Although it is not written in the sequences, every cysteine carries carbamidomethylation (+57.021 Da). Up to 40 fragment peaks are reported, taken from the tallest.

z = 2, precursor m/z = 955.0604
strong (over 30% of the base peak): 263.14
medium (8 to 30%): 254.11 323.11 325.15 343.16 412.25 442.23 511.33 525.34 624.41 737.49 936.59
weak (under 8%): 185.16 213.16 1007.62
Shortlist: {"IVVAGALLQAAVVPSSAVPF": 0.90}
Modified residues: none
Calculated monoisotopic mass: 1908.1084 Da
Precursor error: -1.1 ppm
Source protein: Deoxyribonuclease-1 (Dnase1, P21704)
Protein positions: 236-255
Taxon: Rattus norvegicus
Neutral mass: 1908.106 Da
Cleavage: one end was not made by the enzyme
Residues whose order the peaks leave open: I1-V2, V3-A6, Q9-A10, V12-V18, P19-F20
Peak identities: 185.16 (a2) | 213.16 (b2) | 263.14 (y2) | 343.16 (internal-PSSA) | 442.23 (internal-PSSAV) | 511.33 (b6) | 624.41 (b7) | 737.49 (b8) | 936.59 (b10) | 1007.62 (b11)

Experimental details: Taxon: Rattus norvegicus. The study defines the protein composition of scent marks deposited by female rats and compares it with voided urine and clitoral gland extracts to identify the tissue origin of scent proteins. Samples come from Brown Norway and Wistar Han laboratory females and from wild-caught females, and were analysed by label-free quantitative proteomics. Recorded for this sample: method: nanoLC-MS/MS, data-dependent acquisition, label-free. Enzymatic digestion was performed using trypsin.